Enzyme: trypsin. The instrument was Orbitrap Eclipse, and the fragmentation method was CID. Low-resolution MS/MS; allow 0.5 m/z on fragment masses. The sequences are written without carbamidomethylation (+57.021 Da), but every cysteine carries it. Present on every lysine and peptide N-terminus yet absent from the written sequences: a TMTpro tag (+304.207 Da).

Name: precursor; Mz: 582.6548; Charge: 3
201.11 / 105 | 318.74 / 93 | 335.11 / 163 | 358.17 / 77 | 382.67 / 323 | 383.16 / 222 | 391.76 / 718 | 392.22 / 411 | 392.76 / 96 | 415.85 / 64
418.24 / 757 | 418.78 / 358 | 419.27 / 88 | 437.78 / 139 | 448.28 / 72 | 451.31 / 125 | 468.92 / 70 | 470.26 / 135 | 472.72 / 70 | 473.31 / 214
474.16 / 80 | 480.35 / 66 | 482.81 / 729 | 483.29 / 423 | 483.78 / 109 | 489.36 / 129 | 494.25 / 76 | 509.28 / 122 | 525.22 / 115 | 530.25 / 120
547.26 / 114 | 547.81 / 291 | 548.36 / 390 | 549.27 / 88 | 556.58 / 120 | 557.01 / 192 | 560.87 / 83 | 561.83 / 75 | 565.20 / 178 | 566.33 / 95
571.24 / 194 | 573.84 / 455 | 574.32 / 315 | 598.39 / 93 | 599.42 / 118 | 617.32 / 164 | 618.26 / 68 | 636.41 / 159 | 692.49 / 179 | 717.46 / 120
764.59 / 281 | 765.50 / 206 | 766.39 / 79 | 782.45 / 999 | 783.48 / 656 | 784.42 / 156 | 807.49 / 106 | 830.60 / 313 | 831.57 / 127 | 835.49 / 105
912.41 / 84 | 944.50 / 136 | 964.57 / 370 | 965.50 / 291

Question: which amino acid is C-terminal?
Arginine, symbol R.

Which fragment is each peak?
391.76 → y7^2
418.24 → b1
482.81 → b6^2
489.36 → b2
636.41 → b3
764.59 → b4
782.45 → y7
783.48 → y7 isotope
835.49 → b5
964.57 → b6
965.50 → b6 isotope

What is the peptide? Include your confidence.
{"LAFQAEPAENPVR": "99%"}